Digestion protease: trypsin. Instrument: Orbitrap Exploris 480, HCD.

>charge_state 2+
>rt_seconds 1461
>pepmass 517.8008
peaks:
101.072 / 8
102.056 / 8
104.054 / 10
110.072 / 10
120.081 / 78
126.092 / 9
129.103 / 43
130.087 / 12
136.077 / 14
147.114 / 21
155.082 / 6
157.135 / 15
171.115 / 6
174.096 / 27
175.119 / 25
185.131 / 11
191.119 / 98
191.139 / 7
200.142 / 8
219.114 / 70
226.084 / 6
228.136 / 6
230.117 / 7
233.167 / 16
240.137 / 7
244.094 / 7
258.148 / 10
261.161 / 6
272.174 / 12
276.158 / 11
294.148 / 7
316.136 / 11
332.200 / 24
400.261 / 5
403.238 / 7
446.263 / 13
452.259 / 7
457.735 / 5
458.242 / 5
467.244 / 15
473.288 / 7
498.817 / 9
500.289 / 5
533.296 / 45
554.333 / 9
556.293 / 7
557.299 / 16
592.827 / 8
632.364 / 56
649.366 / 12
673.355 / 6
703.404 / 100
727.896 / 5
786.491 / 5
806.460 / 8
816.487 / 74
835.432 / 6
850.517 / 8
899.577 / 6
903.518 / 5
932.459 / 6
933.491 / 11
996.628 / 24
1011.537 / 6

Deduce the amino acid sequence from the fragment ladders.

The neutral mass is 1033.587 Da for the 2+ precursor at m/z 517.8008.

The y ions, taken from the C-terminus, build up from water plus a proton (19.018):
y1 147.114: +128.096 = K
y2 276.158: +129.044 = E
y4 446.263: +170.105 = possibly A + V, or G + L/I
y5 533.296: +87.033 = S
y6 632.364: +99.068 = V
y7 703.404: +71.040 = A
y8 816.487: +113.083 = L/I
MH+ minus the last y ion: 218.11 = possibly A + F

Beginning at a proton (1.007), read the b ions from the N-terminus:
b2 219.114: +218.107 = possibly A + F
b3 332.200: +113.086 = L/I
b4 403.238: +71.038 = A

From these steps alone: (218.107 Da)LAVS(170.105 Da)EK. I and L are not distinguished.

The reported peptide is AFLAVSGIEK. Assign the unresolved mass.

The gap of 218.107 is AF, calculated 218.106.
The gap of 170.105 is GI, calculated 170.106.
Its calculated mass is 1033.581 Da, and the precursor gives 1033.587.

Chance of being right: 99%
Fragment assignments:
102.056,imm(E)
120.081,imm(F)
129.103,y1-H2O
130.087,y1-NH3
147.114,y1
157.135,int(LA-CO)
171.115,int(AV)
185.131,int(LA)
191.119,a2
219.114,b2
233.167,int(FL-CO)
258.148,y2-H2O
261.161,int(FL)
276.158,y2
332.200,b3
403.238,b4
446.263,y4
533.296,y5
632.364,y6
703.404,y7
816.487,y8